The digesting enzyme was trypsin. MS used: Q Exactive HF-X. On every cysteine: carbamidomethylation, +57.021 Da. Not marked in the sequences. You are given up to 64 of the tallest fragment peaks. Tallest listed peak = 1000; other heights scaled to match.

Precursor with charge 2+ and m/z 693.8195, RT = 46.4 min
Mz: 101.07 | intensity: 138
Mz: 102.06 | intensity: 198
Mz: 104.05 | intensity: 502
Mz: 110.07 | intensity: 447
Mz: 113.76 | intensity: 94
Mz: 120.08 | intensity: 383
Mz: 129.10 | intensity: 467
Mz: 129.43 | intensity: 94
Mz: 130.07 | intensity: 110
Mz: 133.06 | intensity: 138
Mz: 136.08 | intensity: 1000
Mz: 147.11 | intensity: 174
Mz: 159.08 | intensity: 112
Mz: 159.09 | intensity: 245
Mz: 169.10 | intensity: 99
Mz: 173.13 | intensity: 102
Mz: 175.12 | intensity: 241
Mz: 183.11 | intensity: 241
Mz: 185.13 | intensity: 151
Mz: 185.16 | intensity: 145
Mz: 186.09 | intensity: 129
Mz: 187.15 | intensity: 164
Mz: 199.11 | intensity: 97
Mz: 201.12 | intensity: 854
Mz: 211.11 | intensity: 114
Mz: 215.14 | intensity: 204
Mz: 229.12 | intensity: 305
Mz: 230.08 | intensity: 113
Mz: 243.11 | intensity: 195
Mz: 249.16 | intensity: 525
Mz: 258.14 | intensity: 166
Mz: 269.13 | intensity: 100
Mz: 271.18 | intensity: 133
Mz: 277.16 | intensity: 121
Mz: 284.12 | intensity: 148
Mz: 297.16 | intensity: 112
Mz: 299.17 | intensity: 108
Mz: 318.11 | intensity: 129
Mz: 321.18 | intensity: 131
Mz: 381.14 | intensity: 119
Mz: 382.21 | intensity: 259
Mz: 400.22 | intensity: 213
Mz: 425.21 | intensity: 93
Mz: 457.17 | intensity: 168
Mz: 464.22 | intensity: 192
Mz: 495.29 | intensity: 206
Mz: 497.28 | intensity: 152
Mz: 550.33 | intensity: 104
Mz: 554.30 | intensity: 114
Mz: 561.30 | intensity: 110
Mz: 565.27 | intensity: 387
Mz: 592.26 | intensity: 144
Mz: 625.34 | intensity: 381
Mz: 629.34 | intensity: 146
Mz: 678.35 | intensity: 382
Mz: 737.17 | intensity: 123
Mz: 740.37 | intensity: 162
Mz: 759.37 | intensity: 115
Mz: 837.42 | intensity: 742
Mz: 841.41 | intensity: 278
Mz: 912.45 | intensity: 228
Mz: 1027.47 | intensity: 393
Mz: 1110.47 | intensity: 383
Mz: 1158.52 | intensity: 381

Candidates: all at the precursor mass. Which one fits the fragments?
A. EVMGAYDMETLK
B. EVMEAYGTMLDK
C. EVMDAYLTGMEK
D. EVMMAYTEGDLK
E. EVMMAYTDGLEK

Answer: C (EVMDAYLTGMEK). Counting the matched b and y ions gives 4 for A, 4 for B, 9 for C, 4 for D and 4 for E.

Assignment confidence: confident, 99%
Interpreted peaks: 136.08 is immonium Y; 201.12 is a2; 104.05 is immonium M; 129.10 is y1-H2O; 1027.47 is y9; 565.27 is y5; 678.35 is y6; 1158.52 is y10; 229.12 is b2; 841.41 is y7; 912.45 is y8; 102.06 is a1; 464.22 is y4; 147.11 is y1; 457.17 is b4-H2O; 258.14 is y2-H2O; 318.11 is int(MDA); 211.11 is b2-H2O